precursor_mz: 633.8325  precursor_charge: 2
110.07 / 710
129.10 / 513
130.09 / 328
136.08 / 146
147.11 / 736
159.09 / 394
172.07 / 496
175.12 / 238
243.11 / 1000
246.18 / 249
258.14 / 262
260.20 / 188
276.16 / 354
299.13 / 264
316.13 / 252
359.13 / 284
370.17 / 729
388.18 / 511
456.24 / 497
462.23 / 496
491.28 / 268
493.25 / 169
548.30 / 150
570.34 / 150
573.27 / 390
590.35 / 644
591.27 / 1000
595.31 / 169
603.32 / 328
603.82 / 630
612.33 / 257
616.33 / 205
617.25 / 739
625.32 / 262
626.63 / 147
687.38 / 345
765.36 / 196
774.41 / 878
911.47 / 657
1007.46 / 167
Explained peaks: y_1 +K = 147.11; y_2 +L = 260.20; y_6 = 687.38; y_7 +S = 774.41; y_8 +H = 911.47; y_8²⁺ = 456.24; y_10²⁺ +AL = 548.30; b_1 +[Carbamyl]-Q = 172.07; b_2 +A = 243.11; b_4 +LH = 493.25; b_7 +SGQ = 765.36; b_9 +NQ = 1007.46; y_1-H2O = 129.10; y_1-NH3 = 130.09; parent-NH3²⁺ = 625.32; H immonium = 110.07
Peptide: [Carbamyl]-QALHSGQNQLK, 99%
Calculated monoisotopic mass: 1265.6476 Da
Explained intensity: 44%
Bond coverage: 8 of 10
Protein match: Delta-1-pyrroline-5-carboxylate synthase (ALDH18A1, P54886)
Observed mass: 1265.650 Da
Residues whose order the peaks leave open: G6-Q7, N8-Q9

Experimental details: The sample derives from Homo sapiens. Sample conditions: material: cell line; strain: SNU119. Digest: trypsin. Ion dissociation was performed by HCD.